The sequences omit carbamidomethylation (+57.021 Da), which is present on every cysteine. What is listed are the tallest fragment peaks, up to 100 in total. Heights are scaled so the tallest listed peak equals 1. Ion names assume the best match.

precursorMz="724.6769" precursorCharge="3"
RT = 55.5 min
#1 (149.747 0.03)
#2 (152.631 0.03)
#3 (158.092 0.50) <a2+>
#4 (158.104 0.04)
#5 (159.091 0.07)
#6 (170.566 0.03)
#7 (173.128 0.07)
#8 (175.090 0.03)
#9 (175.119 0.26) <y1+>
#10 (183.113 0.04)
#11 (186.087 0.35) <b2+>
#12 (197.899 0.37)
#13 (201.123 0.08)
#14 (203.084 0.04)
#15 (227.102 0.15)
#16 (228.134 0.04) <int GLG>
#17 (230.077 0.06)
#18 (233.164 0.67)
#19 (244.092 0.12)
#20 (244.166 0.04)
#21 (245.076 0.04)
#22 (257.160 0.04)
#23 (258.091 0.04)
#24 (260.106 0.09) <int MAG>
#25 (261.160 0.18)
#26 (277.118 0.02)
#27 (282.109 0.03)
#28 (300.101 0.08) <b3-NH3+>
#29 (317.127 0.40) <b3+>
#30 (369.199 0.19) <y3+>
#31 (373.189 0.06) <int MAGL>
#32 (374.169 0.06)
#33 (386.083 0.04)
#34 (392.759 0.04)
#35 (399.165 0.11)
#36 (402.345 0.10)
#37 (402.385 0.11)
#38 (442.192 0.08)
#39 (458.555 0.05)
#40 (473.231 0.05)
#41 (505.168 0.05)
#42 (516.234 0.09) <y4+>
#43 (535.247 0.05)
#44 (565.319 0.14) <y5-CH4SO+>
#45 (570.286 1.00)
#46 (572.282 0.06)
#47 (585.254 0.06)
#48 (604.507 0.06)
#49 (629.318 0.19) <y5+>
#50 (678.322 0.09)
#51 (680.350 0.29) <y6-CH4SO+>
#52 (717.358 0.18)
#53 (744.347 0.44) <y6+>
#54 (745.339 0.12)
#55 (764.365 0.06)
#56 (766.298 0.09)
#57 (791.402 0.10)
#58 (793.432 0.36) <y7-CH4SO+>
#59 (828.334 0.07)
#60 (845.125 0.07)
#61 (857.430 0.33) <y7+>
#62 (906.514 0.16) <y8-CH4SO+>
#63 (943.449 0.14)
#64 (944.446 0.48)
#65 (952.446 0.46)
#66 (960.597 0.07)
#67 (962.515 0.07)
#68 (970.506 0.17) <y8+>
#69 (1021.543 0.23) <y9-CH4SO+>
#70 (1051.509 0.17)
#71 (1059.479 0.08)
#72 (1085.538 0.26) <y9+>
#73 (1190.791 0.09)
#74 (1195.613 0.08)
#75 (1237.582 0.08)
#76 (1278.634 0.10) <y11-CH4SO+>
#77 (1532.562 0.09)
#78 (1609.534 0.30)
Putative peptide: NAMAGLGTNEQDLIDIM[Oxidation]GHR - very strong, 99%
Chemical formula: C88H146N28O32S2 | Precursor error: -0.5 ppm | Matched intensity: 40% | Cleavages seen: 10 of 19 | Organism: Schistosoma mansoni | Measured neutral mass: 2171.009 Da
Likely also present: LFEDPEFPPNDK (2+), giving 261.16 b2+; 473.23 y4+; 570.29 y5+; 717.36 y6+; 943.45 y8+

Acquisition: The sample was prepared from Schistosoma mansoni. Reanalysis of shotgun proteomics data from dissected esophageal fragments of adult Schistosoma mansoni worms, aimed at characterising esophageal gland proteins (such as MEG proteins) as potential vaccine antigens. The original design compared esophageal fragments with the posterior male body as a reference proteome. Sample details: material: esophageal fragment of adult worm; time: adult, 45 days after mouse infection. The protease here was trypsin. The peptides were measured on Q Exactive HF.